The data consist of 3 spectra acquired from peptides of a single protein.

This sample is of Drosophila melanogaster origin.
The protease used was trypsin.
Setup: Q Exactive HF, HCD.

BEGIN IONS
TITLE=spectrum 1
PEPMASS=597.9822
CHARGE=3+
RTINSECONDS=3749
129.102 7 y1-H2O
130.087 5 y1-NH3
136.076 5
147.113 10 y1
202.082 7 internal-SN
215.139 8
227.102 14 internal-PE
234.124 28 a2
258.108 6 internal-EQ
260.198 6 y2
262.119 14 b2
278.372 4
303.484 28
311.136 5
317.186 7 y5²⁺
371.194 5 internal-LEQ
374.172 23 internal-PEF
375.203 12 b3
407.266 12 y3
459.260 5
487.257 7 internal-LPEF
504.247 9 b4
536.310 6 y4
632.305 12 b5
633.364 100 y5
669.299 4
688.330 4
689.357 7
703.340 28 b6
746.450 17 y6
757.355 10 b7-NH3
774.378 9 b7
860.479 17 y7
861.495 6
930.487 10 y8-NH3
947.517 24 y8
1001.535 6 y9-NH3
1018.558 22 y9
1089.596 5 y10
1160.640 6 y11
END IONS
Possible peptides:
1. NFLEQAAASNLPEFLK (confident, 99%)

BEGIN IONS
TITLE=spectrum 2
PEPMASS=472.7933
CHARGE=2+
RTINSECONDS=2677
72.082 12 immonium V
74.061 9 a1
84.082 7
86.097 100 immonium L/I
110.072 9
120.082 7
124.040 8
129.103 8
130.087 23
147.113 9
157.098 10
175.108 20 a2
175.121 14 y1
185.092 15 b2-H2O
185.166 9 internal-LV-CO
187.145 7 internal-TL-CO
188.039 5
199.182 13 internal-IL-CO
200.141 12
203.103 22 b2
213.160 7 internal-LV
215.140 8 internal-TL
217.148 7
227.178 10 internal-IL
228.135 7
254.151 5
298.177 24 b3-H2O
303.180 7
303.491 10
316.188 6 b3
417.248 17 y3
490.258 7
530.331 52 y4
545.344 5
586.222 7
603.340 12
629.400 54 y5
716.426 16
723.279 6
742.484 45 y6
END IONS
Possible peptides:
1. TTLVILER (confident, 99%)

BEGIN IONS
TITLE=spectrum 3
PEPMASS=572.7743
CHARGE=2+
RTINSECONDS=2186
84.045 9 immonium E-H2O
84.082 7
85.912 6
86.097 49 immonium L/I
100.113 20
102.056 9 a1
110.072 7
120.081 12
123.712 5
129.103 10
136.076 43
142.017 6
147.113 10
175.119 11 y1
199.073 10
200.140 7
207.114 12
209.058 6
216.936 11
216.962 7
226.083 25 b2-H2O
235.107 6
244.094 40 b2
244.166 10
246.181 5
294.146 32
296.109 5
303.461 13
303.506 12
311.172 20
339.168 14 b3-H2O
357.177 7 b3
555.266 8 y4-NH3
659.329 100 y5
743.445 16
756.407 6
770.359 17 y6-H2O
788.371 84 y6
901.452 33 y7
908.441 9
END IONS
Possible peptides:
1. ENIESPNWR (confident, 98%)

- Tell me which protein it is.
  Importin subunit beta (Fs(2)Ket, O18388).

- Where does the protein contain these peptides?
  NFLEQAAASNLPEFLK (29-44), ENIESPNWR (379-387), TTLVILER (555-562).

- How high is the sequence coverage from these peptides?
  They cover 33 of 884 residues (4%).